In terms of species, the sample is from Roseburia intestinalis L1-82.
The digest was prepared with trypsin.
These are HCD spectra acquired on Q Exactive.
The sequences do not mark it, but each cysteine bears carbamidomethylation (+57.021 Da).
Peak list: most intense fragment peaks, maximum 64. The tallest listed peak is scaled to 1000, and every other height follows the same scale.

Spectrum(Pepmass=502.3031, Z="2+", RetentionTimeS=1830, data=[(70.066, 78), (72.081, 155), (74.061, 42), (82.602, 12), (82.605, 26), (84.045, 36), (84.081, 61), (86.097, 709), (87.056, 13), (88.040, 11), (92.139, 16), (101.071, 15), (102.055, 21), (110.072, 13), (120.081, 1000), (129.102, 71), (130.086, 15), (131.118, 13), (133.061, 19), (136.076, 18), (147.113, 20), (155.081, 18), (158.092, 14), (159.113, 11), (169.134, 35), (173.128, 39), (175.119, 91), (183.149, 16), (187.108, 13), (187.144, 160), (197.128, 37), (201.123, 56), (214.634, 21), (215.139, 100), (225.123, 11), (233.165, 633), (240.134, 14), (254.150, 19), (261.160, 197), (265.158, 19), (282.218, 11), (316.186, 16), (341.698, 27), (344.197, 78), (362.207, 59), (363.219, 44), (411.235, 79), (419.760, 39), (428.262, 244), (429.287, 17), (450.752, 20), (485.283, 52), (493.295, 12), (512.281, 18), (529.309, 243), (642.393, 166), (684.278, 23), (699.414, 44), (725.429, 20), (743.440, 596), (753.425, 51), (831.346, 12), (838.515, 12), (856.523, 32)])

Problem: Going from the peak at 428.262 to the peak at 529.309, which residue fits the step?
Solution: The residue matching the gap of 101.047 is threonine (T), residue mass 101.048.

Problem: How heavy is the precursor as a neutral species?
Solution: The neutral mass is 1002.592 Da, from (m/z − 1.00728) × 2.

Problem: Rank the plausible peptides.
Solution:
#1 FLTITPGVR - almost certain, 99%

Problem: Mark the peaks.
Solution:
immonium P: 70.07
immonium V: 72.08
immonium T: 74.06
immonium L/I: 86.10
immonium F: 120.08
int PG: 155.08
y1-NH3: 158.09
y1: 175.12
int LT-CO: 187.14
int LT-H2O: 197.13
y4++: 214.63
int LT: 215.14
a2: 233.17
int PGV: 254.15
b2: 261.16
y5++: 265.16
int TIT: 316.19
b3-H2O: 344.20
b3: 362.21
y7-H2O++: 363.22
y4-NH3: 411.24
y8-H2O++: 419.76
y4: 428.26
precursor-H2O++: 493.30
y5-NH3: 512.28
y5: 529.31
y6: 642.39
y7-H2O: 725.43
y7: 743.44
y8-H2O: 838.52
y8: 856.52